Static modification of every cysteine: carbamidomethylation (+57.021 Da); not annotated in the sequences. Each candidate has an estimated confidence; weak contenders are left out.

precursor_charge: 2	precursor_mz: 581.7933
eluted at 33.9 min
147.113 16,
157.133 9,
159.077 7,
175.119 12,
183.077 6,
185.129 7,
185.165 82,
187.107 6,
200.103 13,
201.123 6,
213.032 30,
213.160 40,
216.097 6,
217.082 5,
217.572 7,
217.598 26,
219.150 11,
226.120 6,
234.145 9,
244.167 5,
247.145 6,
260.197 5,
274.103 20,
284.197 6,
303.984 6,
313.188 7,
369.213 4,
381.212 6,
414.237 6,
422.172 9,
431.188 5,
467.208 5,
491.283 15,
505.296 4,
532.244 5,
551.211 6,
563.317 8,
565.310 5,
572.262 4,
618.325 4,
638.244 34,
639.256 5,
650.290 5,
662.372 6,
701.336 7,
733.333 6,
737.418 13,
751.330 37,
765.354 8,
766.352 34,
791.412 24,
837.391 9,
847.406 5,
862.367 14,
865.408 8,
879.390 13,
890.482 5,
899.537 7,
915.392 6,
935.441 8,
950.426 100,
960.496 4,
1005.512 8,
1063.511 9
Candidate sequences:
  VIAQLSECDK | 0.99
Mods: only the fixed ones | Calculated monoisotopic mass: 1161.5700 Da | Matched intensity: 52% | Protein match: DNA repair protein RAD50 (RAD50, G3X6W2) | Measured neutral mass: 1161.572 Da
Ion assignments: y_1 147.113, IA-CO internal 157.133, IA internal 185.129, a_2 185.165, AQ internal 200.103, LS internal 201.123, b_2 213.160, SE internal 217.082, b_3 284.197, IAQ internal 313.188, y_3 422.172, y_7-H2O 2+ 431.188, y_8-NH3 2+ 467.208, y_4 551.211, y_5 638.244, y_6 751.330, y_7-NH3 862.367, y_7 879.390, y_8 950.426, y_9 1063.511

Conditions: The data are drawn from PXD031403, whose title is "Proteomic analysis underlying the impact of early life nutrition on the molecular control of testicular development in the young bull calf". Species of origin: Bos taurus. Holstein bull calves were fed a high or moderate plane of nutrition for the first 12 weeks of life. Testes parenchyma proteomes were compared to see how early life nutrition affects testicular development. The peptides result from digestion with trypsin. Instrument = Q Exactive; fragmentation = HCD.